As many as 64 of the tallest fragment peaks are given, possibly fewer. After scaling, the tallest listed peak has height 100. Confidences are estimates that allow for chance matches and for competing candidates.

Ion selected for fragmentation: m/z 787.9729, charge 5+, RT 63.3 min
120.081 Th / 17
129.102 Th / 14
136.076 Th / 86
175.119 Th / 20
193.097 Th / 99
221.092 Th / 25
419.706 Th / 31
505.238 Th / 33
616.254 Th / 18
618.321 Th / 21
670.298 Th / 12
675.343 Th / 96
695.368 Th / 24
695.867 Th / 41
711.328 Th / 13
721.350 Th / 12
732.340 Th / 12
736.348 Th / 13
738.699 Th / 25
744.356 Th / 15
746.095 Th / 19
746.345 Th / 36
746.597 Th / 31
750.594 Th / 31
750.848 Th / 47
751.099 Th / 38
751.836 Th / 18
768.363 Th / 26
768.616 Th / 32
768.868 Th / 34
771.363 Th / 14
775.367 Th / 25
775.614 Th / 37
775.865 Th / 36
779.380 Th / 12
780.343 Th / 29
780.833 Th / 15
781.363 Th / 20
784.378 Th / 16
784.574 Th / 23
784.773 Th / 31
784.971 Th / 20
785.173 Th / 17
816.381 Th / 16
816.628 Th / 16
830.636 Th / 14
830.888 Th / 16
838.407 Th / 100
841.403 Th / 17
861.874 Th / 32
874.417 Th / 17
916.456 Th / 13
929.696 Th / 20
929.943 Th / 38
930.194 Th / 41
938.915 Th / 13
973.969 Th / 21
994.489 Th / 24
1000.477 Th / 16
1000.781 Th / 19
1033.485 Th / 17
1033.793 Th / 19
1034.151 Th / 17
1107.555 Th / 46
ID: GYDGDTNKQHDATGVYPGIDIGRDHGTTGVYGLNTDR
Assignment confidence: probable, 90%
Formula: C166H251N51O61; Calculated mass: 3934.8106 Da; Error: +4.4 ppm; Cleavages seen: 13 of 36; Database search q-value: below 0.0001; Precursor neutral mass: 3934.828 Da; Order not shown by the fragments: G1-Y2, D3-D11, A12-V15, P17-G18, I21-T28, G29-V30, N34-D36
Matched peaks: 175.12 = y1, 505.24 = y4, 618.32 = y5, 675.34 = y6, 838.41 = y7, 419.71 = y7²⁺, 994.49 = y9, 916.46 = y17²⁺, 973.97 = y18²⁺, 1107.56 = y21²⁺, 738.70 = y21³⁺, 221.09 = b2, 616.25 = b11²⁺, 780.34 = b15²⁺, 861.87 = b16²⁺, 938.92 = b18²⁺, 1033.49 = b30³⁺, 744.36 = y14-H2O²⁺, 193.10 = a2, 136.08 = imm Y

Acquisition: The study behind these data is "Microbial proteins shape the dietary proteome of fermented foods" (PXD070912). Bead-beating lysis in 5% SDS, S-Trap digestion with trypsin, 1 µg peptides on 75 cm PepMap C18 nanoLC, 140 min gradient, Orbitrap Exploris 480 DDA top-15. Conditions of this sample: material: tempeh; extract: SDS lysate, S-Trap tryptic peptides. Digested with trypsin. Peptides were fragmented with HCD and the spectra were recorded on Orbitrap Exploris 480.